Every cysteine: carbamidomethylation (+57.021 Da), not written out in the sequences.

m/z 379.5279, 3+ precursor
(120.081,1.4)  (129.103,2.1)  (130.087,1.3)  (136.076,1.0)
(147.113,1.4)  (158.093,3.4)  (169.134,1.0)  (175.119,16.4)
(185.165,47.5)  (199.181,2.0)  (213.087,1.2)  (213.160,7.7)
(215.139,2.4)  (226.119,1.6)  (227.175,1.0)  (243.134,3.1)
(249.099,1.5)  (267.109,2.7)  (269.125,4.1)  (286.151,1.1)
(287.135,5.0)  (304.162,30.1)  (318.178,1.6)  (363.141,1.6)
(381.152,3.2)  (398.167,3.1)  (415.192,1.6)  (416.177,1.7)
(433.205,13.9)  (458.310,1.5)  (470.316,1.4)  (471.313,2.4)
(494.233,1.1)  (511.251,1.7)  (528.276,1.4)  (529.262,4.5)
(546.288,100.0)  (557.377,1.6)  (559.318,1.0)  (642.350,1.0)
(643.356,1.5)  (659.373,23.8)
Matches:
- EHNIPDIGNK, 55%
- EHNIPIDGNK, 45%
Assigned peaks, taking the likeliest candidate: 129.103 -> y1-H2O, 130.087 -> y1-NH3, 147.113 -> y1, 249.099 -> b2-H2O, 267.109 -> b2, 318.178 -> y3, 363.141 -> b3-H2O, 381.152 -> b3, 494.233 -> b4, 528.276 -> y5-H2O, 529.262 -> y5-NH3, 546.288 -> y5

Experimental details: Organism(s): Moorella thermoacetica ATCC 39073. Sample details: strain: ATCC 39073. Protease for the digest: trypsin. The measurements used Orbitrap Fusion Lumos as the mass spectrometer and HCD for fragmentation.